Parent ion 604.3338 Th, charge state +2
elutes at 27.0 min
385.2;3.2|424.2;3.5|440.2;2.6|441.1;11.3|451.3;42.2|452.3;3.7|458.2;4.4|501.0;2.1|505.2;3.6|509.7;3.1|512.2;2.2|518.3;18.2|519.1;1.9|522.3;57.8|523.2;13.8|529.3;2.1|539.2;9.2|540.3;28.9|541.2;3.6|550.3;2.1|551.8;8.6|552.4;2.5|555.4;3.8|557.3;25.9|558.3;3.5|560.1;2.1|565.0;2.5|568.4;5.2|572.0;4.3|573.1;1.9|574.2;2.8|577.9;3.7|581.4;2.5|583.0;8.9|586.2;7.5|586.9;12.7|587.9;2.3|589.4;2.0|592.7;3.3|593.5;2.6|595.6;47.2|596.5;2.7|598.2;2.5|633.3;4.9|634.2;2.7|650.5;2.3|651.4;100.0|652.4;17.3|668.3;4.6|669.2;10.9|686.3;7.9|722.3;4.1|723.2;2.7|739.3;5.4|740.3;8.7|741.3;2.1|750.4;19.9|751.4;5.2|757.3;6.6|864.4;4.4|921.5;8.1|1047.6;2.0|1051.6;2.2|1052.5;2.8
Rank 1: TANGNVEAK(+304.21) [0.99]
Mods: a TMTpro tag on K9; Chemical formula: C44[13C]7H87N13[15N]2O18; Monoisotopic mass: 1206.6529 Da; Precursor mass error: +0.1 ppm; Intensity explained: 80%; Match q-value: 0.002; Precursor neutral mass: 1206.653 Da; Residues the ladder does not order: T1-A2
Ion assignments: y3 (651.4); y2 (522.3); prec-H2O 2+ (595.6); y1 (451.3); b6-NH3 (540.3); b6 (557.3); y4 (750.4); y7 2+ (518.3); y3 13C (652.4); y2 13C (523.2); b5-NH3 (441.1); b7-NH3 (669.2); b6-H2O (539.2); b8-NH3 (740.3); y6 (921.5); b7 (686.3); b8 (757.3); b8-H2O (739.3); y4 13C (751.4); y3-H2O (633.3); b7-H2O (668.3); y5 (864.4); b5 (458.2); y1 13C (452.3); b6-NH3 13C (541.2); b6 13C (558.3); y3-H2O 13C (634.2); b5-H2O (440.2); b8-NH3 13C (741.3); a6 (529.3)

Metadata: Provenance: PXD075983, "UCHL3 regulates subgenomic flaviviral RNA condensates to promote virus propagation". Species: Homo sapiens. Conditions of this sample: strain: HEK293; material: streptavidin pulldown of cell lysate; extract: biotinylated proteins (BASU proximity labelling, streptavidin enrichment); mixed conditions: ZIKV sfRNA-BoxB or control RNA motif, Zika virus or mock infection. Enzyme used for proteolysis: trypsin. The peptide ions were fragmented by CID; the mass spectrometer was Q Exactive HF. Expect fragment mass errors of up to 0.5 m/z.